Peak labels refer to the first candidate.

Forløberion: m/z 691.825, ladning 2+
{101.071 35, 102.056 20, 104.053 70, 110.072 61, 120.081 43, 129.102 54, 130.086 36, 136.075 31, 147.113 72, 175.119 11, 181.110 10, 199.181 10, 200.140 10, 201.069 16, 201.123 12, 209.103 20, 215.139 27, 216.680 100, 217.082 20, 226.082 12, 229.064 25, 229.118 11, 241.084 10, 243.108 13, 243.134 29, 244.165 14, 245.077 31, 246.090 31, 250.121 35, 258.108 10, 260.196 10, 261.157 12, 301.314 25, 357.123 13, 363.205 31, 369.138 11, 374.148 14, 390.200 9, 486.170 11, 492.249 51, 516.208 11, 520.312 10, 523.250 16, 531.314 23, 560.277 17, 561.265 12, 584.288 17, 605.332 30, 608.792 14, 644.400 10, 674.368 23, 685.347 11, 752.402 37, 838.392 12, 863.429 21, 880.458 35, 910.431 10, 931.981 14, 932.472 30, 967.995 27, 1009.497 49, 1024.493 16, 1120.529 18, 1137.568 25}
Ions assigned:
147.113: y1
250.121: y2
363.205: y3
492.249: y4
605.332: y5
752.402: y6
880.458: y7
1009.497: y8
1137.568: y9
246.090: b2
374.148: b3
129.102: y1-H2O
130.086: y1-NH3
863.429: y7-NH3
1120.529: y9-NH3
560.277: y9-H2O²⁺
229.064: b2-NH3
357.123: b3-NH3
215.139: internal-IE-CO
243.108: internal-NQ
243.134: internal-IE
258.108: internal-QE
261.157: internal-FI
390.200: internal-FIE
101.071: Q immonium
102.056: E immonium
104.053: M immonium
120.081: F immonium
What it could be: {"MNQEQFIELCK": 0.99}
PTMs: none | Elemental formula: C59H95N15O19S2 | Calculated mass: 1381.6370 Da | Bond coverage: 9 of 10 | From protein: TBC1 domain family member 9B (Tbc1d9b, Q5SVR0) | Location: 1025-1035 | Neutral mass: 1381.635 Da | Order not shown by the fragments: M1-N2

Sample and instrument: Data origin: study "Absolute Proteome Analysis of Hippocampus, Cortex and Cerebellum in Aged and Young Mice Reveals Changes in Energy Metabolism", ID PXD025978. The sample derives from Mus musculus. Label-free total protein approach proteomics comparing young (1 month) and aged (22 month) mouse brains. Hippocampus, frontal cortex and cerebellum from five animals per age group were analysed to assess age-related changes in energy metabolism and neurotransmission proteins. Conditions of this sample: strain: C57BL/10J; extract: SDS lysate, MED FASP LysC and trypsin digest. The digesting enzyme was trypsin. Mass spectrometer: Q Exactive HF. Fragmentation method: HCD.